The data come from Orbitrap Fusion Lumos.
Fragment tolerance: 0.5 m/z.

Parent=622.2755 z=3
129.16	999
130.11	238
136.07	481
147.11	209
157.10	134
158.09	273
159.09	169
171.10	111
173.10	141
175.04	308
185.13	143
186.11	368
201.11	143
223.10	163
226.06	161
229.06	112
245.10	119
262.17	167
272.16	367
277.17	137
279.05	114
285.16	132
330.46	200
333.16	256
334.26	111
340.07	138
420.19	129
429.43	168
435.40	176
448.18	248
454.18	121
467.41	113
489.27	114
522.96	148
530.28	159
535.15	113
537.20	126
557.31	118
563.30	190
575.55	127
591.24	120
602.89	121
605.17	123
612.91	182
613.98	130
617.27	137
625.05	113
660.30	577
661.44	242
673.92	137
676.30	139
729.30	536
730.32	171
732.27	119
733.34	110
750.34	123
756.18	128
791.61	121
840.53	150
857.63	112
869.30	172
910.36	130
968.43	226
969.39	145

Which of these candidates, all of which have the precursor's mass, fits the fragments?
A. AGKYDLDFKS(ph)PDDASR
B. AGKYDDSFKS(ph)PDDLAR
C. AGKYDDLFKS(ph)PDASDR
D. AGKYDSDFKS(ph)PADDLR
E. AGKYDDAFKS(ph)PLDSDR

Candidate A.

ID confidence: confident
Fragment assignments: {"129.16": "b2 or b3++", "660.30": "y6", "729.30": "y7-H3PO4", "136.07": "immonium Y", "175.04": "y1", "158.09": "y1-NH3", "333.16": "y3", "448.18": "y4", "661.44": "y6 isotope", "563.30": "y5", "730.32": "y7-H3PO4 isotope", "262.17": "y2", "157.10": "y1-H2O", "910.36": "b8", "420.19": "b4", "602.89": "b11-H3PO4++", "245.10": "y2-NH3"}